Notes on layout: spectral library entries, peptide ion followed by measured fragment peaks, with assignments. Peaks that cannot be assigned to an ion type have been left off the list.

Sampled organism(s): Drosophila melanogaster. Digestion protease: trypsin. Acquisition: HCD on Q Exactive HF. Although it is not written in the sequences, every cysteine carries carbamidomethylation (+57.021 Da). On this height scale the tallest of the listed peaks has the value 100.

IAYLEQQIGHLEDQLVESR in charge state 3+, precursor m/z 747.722
157.133 50% (a2),
175.119 13% (y1),
185.128 53% (b2),
207.112 8% (internal-AY-CO),
235.108 12% (internal-AY),
240.098 27% (internal-EQ-H2O),
243.134 12% (internal-LE),
249.159 50% (internal-YL-CO),
257.123 8% (internal-QQ),
258.108 7% (internal-EQ),
262.151 54% (y2),
277.154 12% (internal-YL),
348.192 53% (b3),
391.194 28% (y3),
490.262 22% (y4),
499.251 9% (internal-LEQQ),
603.344 9% (y5),
613.309 10% (y10^2+),
641.821 11% (y11^2+),
698.374 12% (b12^2+),
731.404 49% (y6),
753.385 11% (y13-H2O^2+),
817.422 21% (y14-H2O^2+),
817.913 39% (y14-NH3^2+),
826.420 9% (y14^2+),
846.429 32% (b7),
881.940 12% (y15-H2O^2+),
882.439 27% (y15-NH3^2+),
890.949 39% (y15^2+),
938.496 6% (y16-H2O^2+),
947.488 36% (y16^2+),
975.489 47% (y8),
1029.013 25% (y17^2+),
1064.534 34% (y18^2+),
1088.569 66% (y9),
1225.613 30% (y10),
1282.641 100% (y11),
1395.717 24% (b12)
Confidence in the match: 0.99

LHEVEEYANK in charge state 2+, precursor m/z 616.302
86.097 36% (imm. L/I),
110.072 66% (imm. H),
129.103 84% (y1-H2O),
130.086 21% (y1-NH3),
136.076 15% (imm. Y),
147.113 50% (y1),
223.156 19% (a2),
251.150 100% (b2),
261.156 14% (y2),
380.191 39% (b3),
559.761 43% (y9^2+),
624.299 12% (y5),
852.411 19% (y7),
981.451 20% (y8)
Confidence in the match: 0.99